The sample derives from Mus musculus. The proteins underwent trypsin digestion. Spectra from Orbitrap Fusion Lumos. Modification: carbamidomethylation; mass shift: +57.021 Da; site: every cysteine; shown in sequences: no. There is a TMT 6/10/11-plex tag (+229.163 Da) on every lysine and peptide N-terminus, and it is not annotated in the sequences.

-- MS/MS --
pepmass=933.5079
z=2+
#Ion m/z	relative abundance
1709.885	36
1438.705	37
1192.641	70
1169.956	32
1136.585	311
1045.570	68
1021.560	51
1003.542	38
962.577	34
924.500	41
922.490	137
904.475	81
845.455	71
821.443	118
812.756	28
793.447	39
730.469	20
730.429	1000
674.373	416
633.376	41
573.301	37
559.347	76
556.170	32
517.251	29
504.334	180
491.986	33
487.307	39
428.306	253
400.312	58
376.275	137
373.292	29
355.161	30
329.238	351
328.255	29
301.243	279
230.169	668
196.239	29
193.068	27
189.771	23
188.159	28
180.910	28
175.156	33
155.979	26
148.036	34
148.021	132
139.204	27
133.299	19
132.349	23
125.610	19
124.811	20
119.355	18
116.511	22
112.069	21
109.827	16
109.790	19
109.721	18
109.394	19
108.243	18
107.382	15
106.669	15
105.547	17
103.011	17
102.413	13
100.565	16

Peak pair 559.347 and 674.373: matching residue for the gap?
The separation is 115.026, consistent with aspartate (D) at residue mass 115.027.

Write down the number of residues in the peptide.
Peptide length = 12 residues.

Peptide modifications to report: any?
Modifications to report: none.

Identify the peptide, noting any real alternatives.
VVMDFTVDPEQK [99%]

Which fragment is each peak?
- 230.169: tag ion
- 301.243: a1
- 329.238: b1
- 355.161: int PEQ
- 376.275: y1
- 400.312: a2
- 428.306: b2
- 487.307: y2-NH3
- 504.334: y2
- 559.347: b3
- 633.376: y3
- 674.373: b4
- 730.429: y4
- 793.447: a5
- 821.443: b5
- 845.455: y5
- 904.475: b6-H2O
- 922.490: b6
- 924.500: precursor-H2O 2+
- 1003.542: b7-H2O
- 1021.560: b7
- 1045.570: y7
- 1136.585: b8
- 1192.641: y8
- 1438.705: y10

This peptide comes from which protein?
Small ribosomal subunit protein mS39 (Ptcd3, Q14C51), residues 649 to 660.

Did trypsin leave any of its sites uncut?
There are none.